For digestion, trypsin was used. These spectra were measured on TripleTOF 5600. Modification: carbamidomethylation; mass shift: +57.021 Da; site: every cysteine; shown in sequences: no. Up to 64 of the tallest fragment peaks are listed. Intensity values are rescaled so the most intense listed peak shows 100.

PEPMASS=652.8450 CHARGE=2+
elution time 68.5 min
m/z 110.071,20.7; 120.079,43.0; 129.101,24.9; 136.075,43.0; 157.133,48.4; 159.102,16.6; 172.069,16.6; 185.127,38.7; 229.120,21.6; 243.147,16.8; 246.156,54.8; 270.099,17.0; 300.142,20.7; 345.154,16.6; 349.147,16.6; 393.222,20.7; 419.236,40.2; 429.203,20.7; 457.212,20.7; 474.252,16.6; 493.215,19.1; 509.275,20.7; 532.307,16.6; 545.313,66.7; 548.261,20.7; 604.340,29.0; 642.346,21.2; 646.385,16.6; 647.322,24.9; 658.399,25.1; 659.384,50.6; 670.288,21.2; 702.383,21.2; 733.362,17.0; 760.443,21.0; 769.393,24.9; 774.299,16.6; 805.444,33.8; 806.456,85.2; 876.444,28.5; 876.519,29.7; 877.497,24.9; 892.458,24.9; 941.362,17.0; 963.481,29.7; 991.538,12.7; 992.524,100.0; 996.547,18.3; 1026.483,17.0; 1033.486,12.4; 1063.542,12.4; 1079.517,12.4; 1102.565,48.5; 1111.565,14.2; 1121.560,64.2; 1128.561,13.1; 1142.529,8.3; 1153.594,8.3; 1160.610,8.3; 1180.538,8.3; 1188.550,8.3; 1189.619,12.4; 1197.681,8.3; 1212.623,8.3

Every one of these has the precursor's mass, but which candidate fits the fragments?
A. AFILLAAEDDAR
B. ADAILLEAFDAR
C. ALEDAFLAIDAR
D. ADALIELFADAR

Candidate C. The number of matched b and y ions is 1 for A, 1 for B, 7 for C and 1 for D.

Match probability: 99%
Peak labels:
545.313  y5
246.156  y2
1102.565  y10-H2O
157.133  a2
120.079  imm(F)
185.127  b2
805.444  y7
876.519  y8
658.399  y6
647.322  b6
429.203  b4
991.538  y9